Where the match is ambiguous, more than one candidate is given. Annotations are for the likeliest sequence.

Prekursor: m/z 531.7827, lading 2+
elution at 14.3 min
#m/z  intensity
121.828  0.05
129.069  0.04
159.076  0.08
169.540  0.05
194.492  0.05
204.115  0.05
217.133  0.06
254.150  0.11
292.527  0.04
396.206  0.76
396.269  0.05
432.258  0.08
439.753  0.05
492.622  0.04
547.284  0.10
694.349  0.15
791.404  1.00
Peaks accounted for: 432.258 (y3 +KER), 547.284 (y4 +D), 694.349 (y5 +F), 791.404 (y6 +P), 396.206 (y6++), 159.076 (b2 +AS), 254.150 (b3-H2O)
Rank 1: ASIPFDKER (99%)
Modified residues: none
Precursor mass error: +0.3 ppm
Matched intensity: 83%
Backbone bonds with an ion: 5 of 8
From protein: 3-oxoacyl-[acyl-carrier-protein] synthase 2 (fabF, A0A4P9C408)
Taxon: Eubacterium maltosivorans
Measured neutral mass: 1061.551 Da

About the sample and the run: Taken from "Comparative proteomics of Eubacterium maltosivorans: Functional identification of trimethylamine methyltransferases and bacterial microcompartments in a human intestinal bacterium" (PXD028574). In terms of species, the sample is from Eubacterium maltosivorans. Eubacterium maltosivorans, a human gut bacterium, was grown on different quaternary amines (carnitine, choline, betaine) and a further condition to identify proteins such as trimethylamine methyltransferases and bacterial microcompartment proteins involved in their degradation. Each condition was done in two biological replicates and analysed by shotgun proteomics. Experimental condition: material: cells; medium: basal medium with 2.5 g/L peptone and 2.5 g/L yeast extract; time: late exponential phase. enzyme=trypsin. The instrument was Orbitrap Exploris 480, and the fragmentation method was HCD.